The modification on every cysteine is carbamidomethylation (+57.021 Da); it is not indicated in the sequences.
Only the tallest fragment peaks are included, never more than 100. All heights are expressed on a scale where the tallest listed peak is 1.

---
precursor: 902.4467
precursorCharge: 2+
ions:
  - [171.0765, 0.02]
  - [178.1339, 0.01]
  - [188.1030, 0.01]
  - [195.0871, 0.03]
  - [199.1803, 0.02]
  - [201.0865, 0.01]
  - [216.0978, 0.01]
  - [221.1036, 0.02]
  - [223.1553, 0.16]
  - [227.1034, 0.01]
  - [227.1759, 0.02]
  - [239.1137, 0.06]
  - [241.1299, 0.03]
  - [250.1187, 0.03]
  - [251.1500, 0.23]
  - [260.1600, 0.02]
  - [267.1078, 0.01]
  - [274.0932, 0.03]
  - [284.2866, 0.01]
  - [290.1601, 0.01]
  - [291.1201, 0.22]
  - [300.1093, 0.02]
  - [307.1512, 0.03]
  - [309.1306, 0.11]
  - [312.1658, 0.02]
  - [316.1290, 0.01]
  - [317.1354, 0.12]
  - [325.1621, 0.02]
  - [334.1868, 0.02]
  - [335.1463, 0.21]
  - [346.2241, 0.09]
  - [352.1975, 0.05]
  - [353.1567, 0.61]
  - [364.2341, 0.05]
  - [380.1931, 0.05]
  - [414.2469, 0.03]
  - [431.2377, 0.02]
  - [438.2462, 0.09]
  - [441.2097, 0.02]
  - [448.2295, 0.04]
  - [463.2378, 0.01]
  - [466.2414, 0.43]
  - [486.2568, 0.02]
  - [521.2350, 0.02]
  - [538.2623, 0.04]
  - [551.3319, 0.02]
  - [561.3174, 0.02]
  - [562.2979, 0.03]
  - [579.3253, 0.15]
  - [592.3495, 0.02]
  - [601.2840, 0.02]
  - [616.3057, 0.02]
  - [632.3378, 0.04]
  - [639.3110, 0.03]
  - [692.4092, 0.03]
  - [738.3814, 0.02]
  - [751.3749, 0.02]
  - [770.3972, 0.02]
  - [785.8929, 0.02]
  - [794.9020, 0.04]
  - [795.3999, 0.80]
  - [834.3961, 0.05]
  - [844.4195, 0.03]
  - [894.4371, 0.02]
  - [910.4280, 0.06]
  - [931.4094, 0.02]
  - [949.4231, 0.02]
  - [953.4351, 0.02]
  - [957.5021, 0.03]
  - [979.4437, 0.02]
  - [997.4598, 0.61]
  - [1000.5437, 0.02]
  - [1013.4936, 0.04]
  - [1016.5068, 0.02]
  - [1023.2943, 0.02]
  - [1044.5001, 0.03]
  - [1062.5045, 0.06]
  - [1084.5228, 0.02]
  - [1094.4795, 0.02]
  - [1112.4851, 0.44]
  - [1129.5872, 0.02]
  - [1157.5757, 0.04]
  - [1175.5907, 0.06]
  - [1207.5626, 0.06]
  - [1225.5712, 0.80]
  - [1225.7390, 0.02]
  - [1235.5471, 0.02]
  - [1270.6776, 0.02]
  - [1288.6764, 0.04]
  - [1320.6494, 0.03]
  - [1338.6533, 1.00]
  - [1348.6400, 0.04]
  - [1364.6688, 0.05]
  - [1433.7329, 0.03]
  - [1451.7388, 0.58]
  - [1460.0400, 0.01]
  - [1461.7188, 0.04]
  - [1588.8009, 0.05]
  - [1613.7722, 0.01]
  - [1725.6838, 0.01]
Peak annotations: y4 538.2623 | y5 639.3110 | y6 738.3814 | y7 795.3999 | y8 910.4280 | y9 997.4598 | y10 1112.4851 | y11 1225.5712 | y12 1338.6533 | y13 1451.7388 | y14 1588.8009 | y14^2 794.9020 | b2 216.0978 | b3 353.1567 | b4 466.2414 | b5 579.3253 | b6 692.4092 | y4-17 521.2350 | y9-18 979.4437 | y10-18 1094.4795 | y11-18 1207.5626 | y12-18 1320.6494 | y13-18 1433.7329 | y14-18^2 785.8929 | b3-18 335.1463 | b4-18 448.2295 | b5-18 561.3174 | b5-17 562.2979 | a2 188.1030 | a3 325.1621 | a4 438.2462 | a5 551.3319 | internal-LI-28 199.1803 | internal-AE 201.0865 | internal-TH-18 221.1036 | internal-HL-28 223.1553 | internal-LI 227.1759 | internal-TH 239.1137 | internal-HL 251.1500 | internal-THL-18 334.1868 | internal-THL 352.1975 | internal-HLI 364.2341 | internal-GVTR 414.2469
Call: NTHLIIDSDGVTRAEY
Chance of being right: 98%
Calculated monoisotopic mass: 1802.8799 Da; Explained intensity: 79%; Bonds covered: 11 of 15; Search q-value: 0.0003; Source protein: Nitrilase and fragile histidine triad fusion protein NitFhit (nft-1, O76463); Species: Caenorhabditis elegans; Neutral mass: 1802.879 Da

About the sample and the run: Species: Caenorhabditis elegans. Sample details: strain: syp-4::ha(ie29); gfp::cosa-1(meIs8); genotype: HA-tagged SYP-4, GFP-tagged COSA-1; material: meiotic nuclei from germline; time: young adult (48 hours after L1); medium: peptone-enriched nematode growth medium with E. coli OP50; treatment: bait: anti-HA antibody (SYP-4::HA); extract: anti-HA immunoprecipitation, in-gel digestion. Protease: chymotrypsin.